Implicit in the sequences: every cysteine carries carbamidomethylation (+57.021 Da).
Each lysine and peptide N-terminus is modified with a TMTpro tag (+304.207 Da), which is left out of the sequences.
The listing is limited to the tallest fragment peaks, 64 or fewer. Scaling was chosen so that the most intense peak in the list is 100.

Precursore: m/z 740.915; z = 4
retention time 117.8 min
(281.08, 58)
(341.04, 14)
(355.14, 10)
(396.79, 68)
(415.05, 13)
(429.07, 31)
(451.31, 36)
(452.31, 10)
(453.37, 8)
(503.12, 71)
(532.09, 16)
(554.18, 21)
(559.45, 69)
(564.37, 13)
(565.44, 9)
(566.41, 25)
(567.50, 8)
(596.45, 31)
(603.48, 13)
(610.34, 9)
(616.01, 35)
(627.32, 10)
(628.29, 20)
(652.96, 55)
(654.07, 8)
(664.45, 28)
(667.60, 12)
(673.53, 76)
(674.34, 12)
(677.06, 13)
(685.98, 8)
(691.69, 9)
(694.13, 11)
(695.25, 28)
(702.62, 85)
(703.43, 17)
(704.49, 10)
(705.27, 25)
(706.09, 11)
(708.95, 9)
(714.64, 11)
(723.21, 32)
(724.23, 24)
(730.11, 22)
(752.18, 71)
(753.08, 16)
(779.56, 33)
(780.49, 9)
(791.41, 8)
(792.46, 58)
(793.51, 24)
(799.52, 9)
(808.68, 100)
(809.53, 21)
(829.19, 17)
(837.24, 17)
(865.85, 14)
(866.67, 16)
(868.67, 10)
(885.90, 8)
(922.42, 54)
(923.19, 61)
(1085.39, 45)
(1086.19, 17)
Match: MVEEIGVELVVLDLPDLPEDK
Match probability: 99%
Mods: only the fixed ones | Calculated mass: 2959.6325 Da | Share of listed intensity explained: 50% | Cleavages seen: 10 of 20 | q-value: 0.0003 | Protein: Hypoxia up-regulated protein 1 (HYOU1, Q9Y4L1) | Residues: 695-715 | Order not shown by the fragments: M1-E3, E4-L9, P15-L17, P18-E19
Peak labels:
mz,ion
451.31,y1
566.41,y2
792.46,y4
396.79,y4^2
559.45,y7^2
616.01,y8^2
673.53,y9^2
730.11,y10^2
779.56,y11^2
829.19,y12^2
664.45,b3
702.62,b10^2
752.18,b11^2
808.68,b12^2
922.42,b14^2
1085.39,b17^2
799.52,b12-H2O^2
452.31,y1 iso1
567.50,y2 iso1

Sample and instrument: organism=Homo sapiens. Recorded for this sample: material: retina (macular punch inferior to fovea); mixed in multiplex: post-mortem interval 12 h and 18 h, 7 donors; fraction: high pH fraction 26% acetonitrile. The protein sample was treated with trypsin for digestion. Instrument: Orbitrap Eclipse, CID. Fragments were measured at unit resolution, so match them within 0.5 m/z.